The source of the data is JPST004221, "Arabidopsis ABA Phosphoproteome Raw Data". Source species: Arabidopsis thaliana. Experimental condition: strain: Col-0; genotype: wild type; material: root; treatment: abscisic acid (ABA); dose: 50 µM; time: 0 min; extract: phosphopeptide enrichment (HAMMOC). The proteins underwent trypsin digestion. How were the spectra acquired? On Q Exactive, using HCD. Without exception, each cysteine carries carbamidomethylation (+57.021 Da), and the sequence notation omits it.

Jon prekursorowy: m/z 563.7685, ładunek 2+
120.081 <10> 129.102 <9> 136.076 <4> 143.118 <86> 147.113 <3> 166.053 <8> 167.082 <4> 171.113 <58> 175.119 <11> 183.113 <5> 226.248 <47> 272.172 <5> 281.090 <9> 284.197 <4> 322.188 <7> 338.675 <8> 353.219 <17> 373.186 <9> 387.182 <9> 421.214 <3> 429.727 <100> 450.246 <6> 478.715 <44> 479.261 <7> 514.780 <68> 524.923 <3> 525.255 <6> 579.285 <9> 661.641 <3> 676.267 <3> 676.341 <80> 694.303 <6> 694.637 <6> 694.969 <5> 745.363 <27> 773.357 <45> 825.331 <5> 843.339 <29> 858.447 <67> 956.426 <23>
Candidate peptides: {"AVLS[Phospho]PEQFR": "99%"}
Modifications: phosphorylation on S4
Elemental formula: C47H76N13O17P
Theoretical neutral mass: 1125.5220 Da
Precursor error: +0.4 ppm
Bond coverage: 7 of 8
Order taken from the database: A1-V2
Interpreted peaks:
120.081 <10>(imm(F)) 129.102 <9>(n/a) 136.076 <4>(n/a) 143.118 <86>(a2+) 147.113 <3>(n/a) 166.053 <8>(n/a) 167.082 <4>(n/a) 171.113 <58>(b2+) 175.119 <11>(y1+) 183.113 <5>(n/a) 226.248 <47>(n/a) 272.172 <5>(n/a) 281.090 <9>(internal LS[Phospho]) 284.197 <4>(b3+) 322.188 <7>(y2+) 338.675 <8>(y5++) 353.219 <17>(b4-H3PO4+) 373.186 <9>(y6-H3PO4++) 387.182 <9>(n/a) 421.214 <3>(n/a) 429.727 <100>(y7-H3PO4++) 450.246 <6>(y3+) 478.715 <44>(y7++) 479.261 <7>(y8-H3PO4++) 514.780 <68>(p-H3PO4++) 524.923 <3>(n/a) 525.255 <6>(n/a) 579.285 <9>(y4+) 661.641 <3>(n/a) 676.267 <3>(n/a) 676.341 <80>(y5+) 694.303 <6>(n/a) 694.637 <6>(n/a) 694.969 <5>(n/a) 745.363 <27>(y6-H3PO4+) 773.357 <45>(n/a) 825.331 <5>(y6-H2O+) 843.339 <29>(y6+) 858.447 <67>(y7-H3PO4+) 956.426 <23>(y7+)